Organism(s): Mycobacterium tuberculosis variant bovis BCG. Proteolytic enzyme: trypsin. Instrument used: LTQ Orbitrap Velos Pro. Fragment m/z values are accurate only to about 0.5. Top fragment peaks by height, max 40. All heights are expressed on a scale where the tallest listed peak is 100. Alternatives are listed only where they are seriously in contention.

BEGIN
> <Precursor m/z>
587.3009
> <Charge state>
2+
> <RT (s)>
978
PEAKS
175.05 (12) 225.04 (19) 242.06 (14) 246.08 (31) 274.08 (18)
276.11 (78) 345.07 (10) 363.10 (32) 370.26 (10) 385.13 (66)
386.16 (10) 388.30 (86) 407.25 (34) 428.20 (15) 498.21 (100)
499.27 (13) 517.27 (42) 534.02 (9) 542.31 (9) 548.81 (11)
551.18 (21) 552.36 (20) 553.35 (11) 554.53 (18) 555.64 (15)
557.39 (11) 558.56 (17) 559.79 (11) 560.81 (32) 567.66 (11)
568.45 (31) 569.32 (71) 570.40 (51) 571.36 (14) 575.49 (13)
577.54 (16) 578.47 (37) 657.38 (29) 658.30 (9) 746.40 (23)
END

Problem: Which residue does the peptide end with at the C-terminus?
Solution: R = arginine.

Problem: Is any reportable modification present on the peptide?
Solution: No reportable modification.

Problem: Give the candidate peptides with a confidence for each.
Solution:
#1 GRVDNDATVAR [99%]

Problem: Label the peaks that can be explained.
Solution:
175.05  y1
246.08  y2
345.07  y3
428.20  b4
517.27  y5
542.31  b5
578.47  p-H2O++
657.38  b6
658.30  b6 13C
746.40  y7

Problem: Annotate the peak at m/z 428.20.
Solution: m/z 428.20 corresponds to b4, i.e. the first 4 residues (GRVD), charge 1+.